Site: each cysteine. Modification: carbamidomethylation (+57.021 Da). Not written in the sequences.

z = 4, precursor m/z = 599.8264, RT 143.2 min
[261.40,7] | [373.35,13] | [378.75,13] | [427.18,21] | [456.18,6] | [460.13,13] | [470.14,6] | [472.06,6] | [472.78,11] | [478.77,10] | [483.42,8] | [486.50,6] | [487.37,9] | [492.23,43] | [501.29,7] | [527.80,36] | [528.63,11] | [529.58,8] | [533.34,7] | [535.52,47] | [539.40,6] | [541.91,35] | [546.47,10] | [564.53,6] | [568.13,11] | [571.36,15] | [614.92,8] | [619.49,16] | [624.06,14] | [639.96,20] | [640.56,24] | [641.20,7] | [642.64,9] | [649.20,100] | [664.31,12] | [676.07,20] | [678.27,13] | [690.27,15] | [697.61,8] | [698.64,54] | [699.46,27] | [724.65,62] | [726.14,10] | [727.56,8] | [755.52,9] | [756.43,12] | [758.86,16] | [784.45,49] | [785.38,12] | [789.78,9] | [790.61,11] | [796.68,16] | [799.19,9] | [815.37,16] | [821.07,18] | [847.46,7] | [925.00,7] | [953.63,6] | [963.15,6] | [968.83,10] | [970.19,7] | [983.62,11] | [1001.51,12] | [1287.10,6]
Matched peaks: 373.35 = y3, 378.75 = y6^2, 492.23 = y8^2 or b8-H2O^2, 501.29 = b8^2, 535.52 = y9^2, 614.92 = b10^2, 619.49 = y5, 624.06 = y16^3, 642.64 = b16^3, 649.20 = y11^2, 664.31 = b11^2, 698.64 = y12^2, 755.52 = b13-H2O^2, 756.43 = y6, 815.37 = b7, 821.07 = b14^2, 963.15 = b16^2, 983.62 = b8-H2O, 1001.51 = b8
Rank 1: LREEEGTWVQVSLLHFVPTR
Certainty: very strong, 99%
PTMs: none
Chemical formula: C109H170N30O31
Mass error: +4.9 ppm
Explained intensity: 40%
Bond coverage: 10 of 19
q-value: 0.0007
Source protein: Myelin associated glycoprotein (MAG, A0AAA9TU91)
Position in protein: 189-208
Measured neutral mass: 2395.276 Da
Stretches of unproven order: L1-E4, E5-T7, S12-L14, P18-R20

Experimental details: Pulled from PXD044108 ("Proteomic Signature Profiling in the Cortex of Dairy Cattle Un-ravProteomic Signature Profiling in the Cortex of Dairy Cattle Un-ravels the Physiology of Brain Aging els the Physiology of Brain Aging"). Taxon: Bos taurus. Experimental condition: material: brain cortex; health: healthy; treatment: aged (16-24 years). Protein cleavage by trypsin. The fragmentation method was CID, and the measurements were made on LTQ Orbitrap. Fragments were measured at unit resolution, so match them within 0.5 m/z.